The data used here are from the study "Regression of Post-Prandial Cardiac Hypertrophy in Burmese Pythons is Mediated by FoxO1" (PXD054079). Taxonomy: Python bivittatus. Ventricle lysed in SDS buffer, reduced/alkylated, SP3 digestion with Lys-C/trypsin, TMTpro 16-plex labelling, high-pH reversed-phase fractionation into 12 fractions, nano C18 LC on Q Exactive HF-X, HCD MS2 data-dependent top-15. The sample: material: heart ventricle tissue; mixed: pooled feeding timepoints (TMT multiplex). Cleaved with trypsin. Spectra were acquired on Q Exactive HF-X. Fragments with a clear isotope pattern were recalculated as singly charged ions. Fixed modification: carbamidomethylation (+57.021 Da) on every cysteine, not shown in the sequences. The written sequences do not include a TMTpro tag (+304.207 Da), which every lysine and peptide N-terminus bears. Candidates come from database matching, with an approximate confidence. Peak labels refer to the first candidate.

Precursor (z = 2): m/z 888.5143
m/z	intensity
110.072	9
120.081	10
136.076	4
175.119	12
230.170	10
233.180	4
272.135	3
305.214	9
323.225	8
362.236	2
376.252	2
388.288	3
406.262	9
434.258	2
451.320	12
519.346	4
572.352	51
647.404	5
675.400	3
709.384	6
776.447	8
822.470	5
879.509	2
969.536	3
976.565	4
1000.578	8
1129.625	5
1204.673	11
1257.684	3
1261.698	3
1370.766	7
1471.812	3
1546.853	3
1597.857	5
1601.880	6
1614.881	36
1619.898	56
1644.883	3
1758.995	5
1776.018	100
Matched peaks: y1 175.12, y2-17 272.14, whole tag 305.21, b1 406.26, b2 519.35, y5 572.35, b3 647.40, b4 776.45, precursor-18(2+) 879.51, b6 976.57, y9 1000.58, y10 1129.63, b8 1204.67, y11 1257.68, b9 1261.70, y12 1370.77, precursor 1776.02
Best candidate: TLQELSIDGLLNR
Assignment confidence: 99%
Runners-up: none found
Formula: C71[13C]7H135N19[15N]2O25 | Precursor error: +1.5 ppm | Matched intensity: 55% | Backbone bonds with an ion: 8 of 12 | Protein match: PAX3- and PAX7-binding protein 1 isoform X1 (PAXBP1, A0A9F5MQP6) | Residues: 834-846 | Organism: Python bivittatus | Neutral mass: 1775.014 Da